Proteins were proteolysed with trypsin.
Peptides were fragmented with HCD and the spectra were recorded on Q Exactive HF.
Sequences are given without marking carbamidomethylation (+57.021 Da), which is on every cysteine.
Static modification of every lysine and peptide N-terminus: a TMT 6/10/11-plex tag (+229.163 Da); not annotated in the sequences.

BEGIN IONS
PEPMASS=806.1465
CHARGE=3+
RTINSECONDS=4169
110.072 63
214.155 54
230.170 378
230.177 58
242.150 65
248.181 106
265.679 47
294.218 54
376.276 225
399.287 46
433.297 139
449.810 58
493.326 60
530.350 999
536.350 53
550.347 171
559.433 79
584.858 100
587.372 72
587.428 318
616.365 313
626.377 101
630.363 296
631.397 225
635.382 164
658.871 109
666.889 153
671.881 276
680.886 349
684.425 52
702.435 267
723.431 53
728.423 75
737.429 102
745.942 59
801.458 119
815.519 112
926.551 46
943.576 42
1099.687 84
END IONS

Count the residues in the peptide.
16 residues in total.

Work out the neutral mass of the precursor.
2415.418 Da, found by subtracting 1.00728 from the m/z and multiplying the difference by 3.

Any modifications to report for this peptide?
Modifications to report: none.

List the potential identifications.
KPLTSNCTIQIATPGK (prob. 99%)

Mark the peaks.
530.350 is y3; 230.170 is tag ion; 680.886 is b8^2+; 587.428 is b1; 630.363 is b7^2+; 671.881 is b8-H2O^2+; 702.435 is y5; 631.397 is y4; 376.276 is y1; 550.347 is b6^2+; 433.297 is y2; 801.458 is b10^2+; 815.519 is y6; 737.429 is b9^2+; 1099.687 is b6; 559.433 is a1; 728.423 is b9-H2O^2+; 242.150 is internal IQ; 493.326 is b5^2+; 449.810 is b4^2+; 214.155 is internal IQ-CO; 294.218 is b1^2+; 684.425 is y5-H2O; 265.679 is y3^2+; 926.551 is y7-NH3; 399.287 is b3^2+; 943.576 is y7

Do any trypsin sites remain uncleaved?
Missed sites: 0.

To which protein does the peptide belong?
WD repeat-containing protein 43 (WDR43, Q15061), residues 309 to 324.

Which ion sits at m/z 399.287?
At m/z 399.287: b3^2+, corresponding to the first 3 residues (KPL), charge 2+.

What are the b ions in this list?
b1, b3, b4, b5, b6, b7, b8, b9 and b10.